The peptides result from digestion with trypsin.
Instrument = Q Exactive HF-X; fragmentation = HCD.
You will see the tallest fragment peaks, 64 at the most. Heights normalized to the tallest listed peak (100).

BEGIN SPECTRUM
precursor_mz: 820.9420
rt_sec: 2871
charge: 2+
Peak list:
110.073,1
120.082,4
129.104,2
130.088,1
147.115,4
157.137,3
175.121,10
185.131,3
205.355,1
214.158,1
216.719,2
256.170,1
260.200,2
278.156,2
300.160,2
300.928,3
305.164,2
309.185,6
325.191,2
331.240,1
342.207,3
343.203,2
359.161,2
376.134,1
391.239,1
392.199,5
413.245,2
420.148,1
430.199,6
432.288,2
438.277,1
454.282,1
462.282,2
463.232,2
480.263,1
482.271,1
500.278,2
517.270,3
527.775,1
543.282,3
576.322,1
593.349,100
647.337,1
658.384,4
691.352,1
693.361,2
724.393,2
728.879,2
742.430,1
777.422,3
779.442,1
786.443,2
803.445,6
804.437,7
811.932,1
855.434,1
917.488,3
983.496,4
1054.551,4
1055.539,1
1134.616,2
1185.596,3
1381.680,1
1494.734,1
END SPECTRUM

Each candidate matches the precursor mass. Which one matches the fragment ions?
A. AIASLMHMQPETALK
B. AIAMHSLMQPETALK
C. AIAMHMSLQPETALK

Pick A, AIASLMHMQPETALK. Matched b and y ions: 19 for A, 16 for B and 14 for C.

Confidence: 99%
Peak identities: y6 at 658.384; b9 at 983.496; y9 at 1054.551; y1 at 147.115; y8 at 917.488; b2 at 185.131; a2 at 157.137; y10 at 1185.596; b4-H2O at 325.191; y2 at 260.200; y12²⁺ at 693.361; y1-H2O at 129.104; y7 at 786.443; y13²⁺ at 728.879; b7 at 724.393; b4 at 343.203; y4 at 432.288; b13 at 1381.680; b8 at 855.434; prec-H2O²⁺ at 811.932; y1-NH3 at 130.088; b3 at 256.170; b5-H2O at 438.277; Imm-H at 110.073; y9²⁺ at 527.775; y3 at 331.240